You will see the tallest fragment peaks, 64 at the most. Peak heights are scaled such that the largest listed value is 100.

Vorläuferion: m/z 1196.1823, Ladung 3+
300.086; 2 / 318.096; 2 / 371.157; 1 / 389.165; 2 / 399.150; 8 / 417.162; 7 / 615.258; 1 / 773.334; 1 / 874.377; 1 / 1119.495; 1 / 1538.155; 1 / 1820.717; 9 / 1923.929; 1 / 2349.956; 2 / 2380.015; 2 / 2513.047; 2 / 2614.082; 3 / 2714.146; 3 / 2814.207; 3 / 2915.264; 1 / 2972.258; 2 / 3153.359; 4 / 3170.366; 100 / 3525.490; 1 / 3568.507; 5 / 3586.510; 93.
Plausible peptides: {"DDSVPTGTTVTYEWTLPESHSPSSEDSNC(+57.02)MTR": "90%"}
PTMs: carbamidomethylation on C29; Calculated mass: 3585.5148 Da; Error: +2.9 ppm; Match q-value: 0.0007; Source protein: Hephaestin (cp, A0A8C9YR00); Residues the ladder does not order: P5-T6, E13-L16, P17-R32
Identified fragments: {"300.086": "b3-H2O", "318.096": "b3", "389.165": "a4", "399.150": "b4-H2O", "417.162": "b4", "615.258": "b6", "773.334": "b8", "874.377": "b9", "1119.495": "y30 3+", "1820.717": "y16", "2349.956": "y20", "2513.047": "y21", "2614.082": "y22", "2814.207": "y24", "2915.264": "y25", "2972.258": "y26", "3153.359": "y28-NH3", "3170.366": "y28", "3586.510": "prec"}

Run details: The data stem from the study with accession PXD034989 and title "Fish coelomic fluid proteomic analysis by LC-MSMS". Cleaved with trypsin. Analysis was carried out on timsTOF Pro.